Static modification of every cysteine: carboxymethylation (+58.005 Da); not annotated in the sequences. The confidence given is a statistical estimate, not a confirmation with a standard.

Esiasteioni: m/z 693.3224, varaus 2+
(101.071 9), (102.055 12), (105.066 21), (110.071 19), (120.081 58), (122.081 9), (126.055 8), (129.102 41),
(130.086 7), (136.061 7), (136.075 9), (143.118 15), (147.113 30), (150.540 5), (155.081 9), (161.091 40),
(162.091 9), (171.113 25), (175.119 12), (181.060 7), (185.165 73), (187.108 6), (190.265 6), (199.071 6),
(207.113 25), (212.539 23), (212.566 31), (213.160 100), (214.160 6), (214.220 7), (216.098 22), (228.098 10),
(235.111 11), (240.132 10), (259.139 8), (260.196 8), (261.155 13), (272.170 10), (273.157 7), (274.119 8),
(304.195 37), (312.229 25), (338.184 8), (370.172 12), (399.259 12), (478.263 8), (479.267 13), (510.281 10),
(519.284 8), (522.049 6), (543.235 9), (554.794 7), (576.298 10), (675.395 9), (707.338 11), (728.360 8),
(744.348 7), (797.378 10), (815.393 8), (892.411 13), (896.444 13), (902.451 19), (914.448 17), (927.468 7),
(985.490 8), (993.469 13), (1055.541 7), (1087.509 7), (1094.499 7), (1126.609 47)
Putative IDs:
1. FSGTTGQMSDLNK (99%)
Chemical formula: C57H92N16O22S | Theoretical neutral mass: 1384.6293 Da | Precursor mass error: +0.7 ppm | Bonds covered: 8 of 12 | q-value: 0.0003 | Source protein: Phosphatidylinositol 4-kinase alpha (PI4KA, F7I5H9) | Organism: Callithrix jacchus | Observed mass: 1384.630 Da
Assignments:
101.071 immonium Q
120.081 immonium F
129.102 y1-H2O
130.086 y1-NH3
147.113 y1
207.113 a2
235.111 b2
261.155 y2
274.119 b3-H2O
576.298 y5
707.338 y6
892.411 y8
993.469 y9
1094.499 y10

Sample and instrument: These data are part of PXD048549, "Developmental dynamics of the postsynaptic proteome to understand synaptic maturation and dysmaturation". Species listed for the study: Callithrix jacchus and Mus musculus. Digested with trypsin. The mass spectrometer used was Q Exactive HF-X, with HCD as the fragmentation method.